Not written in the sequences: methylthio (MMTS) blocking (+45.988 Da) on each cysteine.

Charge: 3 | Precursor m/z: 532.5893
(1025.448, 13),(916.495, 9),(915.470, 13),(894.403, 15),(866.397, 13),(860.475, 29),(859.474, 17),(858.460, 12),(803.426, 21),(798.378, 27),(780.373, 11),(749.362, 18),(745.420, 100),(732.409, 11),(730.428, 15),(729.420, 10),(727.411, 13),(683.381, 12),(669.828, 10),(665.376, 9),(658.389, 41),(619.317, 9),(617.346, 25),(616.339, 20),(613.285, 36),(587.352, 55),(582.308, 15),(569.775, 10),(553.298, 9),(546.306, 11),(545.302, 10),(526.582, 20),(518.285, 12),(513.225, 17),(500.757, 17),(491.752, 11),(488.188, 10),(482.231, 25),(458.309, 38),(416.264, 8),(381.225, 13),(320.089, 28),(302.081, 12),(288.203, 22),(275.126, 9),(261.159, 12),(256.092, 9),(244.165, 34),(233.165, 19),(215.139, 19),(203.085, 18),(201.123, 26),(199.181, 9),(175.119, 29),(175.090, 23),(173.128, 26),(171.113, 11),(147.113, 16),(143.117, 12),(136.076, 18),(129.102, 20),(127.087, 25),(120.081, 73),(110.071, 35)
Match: QEISIMNCLHHPK - very high
PTMs: only the fixed ones; Share of listed intensity explained: 23%; Observed mass: 1594.746 Da; Residues the ladder does not order: Q1-E2, C8-L9
Peak annotations:
ion	m/z
imm. H	110.071
y1-18	129.102
y1	147.113
y2	244.165
y3	381.225
y8^2+	513.225
y4	518.285
precursor-18^3+	526.582
b5-18	553.298
y9^2+	569.775
y10^2+	613.285
y11^2+	669.828
y6	780.373
b7-18	798.378
y7	894.403
y8	1025.448

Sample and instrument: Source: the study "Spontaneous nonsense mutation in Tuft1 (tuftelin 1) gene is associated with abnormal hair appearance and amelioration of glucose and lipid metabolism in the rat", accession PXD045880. Sampled organism(s): Rattus norvegicus. Sample conditions: strain: BXH6 recombinant inbred; material: liver; genotype: wild type. Digestion enzyme: trypsin. Acquisition: HCD on Orbitrap Exploris 480.